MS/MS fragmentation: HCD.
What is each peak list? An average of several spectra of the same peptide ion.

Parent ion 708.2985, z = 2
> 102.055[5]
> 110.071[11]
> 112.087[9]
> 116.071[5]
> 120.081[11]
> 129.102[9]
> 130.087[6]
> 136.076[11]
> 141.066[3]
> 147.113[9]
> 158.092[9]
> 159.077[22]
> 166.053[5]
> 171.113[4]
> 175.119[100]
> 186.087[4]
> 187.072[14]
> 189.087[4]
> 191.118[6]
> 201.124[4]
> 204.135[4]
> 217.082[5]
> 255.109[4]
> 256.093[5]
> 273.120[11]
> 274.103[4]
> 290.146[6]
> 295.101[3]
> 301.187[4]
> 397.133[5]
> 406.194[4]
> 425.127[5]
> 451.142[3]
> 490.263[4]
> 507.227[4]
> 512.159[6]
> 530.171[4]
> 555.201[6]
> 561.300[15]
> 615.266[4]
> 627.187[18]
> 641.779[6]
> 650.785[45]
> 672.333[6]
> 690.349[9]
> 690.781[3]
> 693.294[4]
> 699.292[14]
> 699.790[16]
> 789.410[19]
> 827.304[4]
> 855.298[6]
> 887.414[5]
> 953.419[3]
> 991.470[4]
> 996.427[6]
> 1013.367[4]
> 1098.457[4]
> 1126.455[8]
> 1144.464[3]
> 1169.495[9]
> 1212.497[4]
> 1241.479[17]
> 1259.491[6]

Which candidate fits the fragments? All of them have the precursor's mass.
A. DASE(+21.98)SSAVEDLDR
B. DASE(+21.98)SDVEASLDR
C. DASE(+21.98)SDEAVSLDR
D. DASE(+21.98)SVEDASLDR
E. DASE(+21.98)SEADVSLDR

(B)
b and y ions with a match: 12 for A, 18 for B, 15 for C, 15 for D and 13 for E.

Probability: 99%
Marked peaks:
102.055 → immonium E
112.087 → immonium R-NH3
158.092 → y1-NH3
159.077 → a2
175.119 → y1
187.072 → b2
201.124 → internal SL
256.093 → b3-H2O
273.120 → y2-NH3
274.103 → b3
290.146 → y2
397.133 → a4
425.127 → b4
490.263 → y4
512.159 → b5
561.300 → y5
615.266 → y11^2
627.187 → b6
641.779 → y12-H2O^2
650.785 → y12^2
672.333 → y6-H2O
690.349 → y6
699.292 → precursor-H2O^2
699.790 → precursor-NH3^2
789.410 → y7
827.304 → a8
855.298 → b8
887.414 → y8-NH3
991.470 → y9
1013.367 → b10
1098.457 → a11
1126.455 → b11
1212.497 → y11-NH3
1241.479 → b12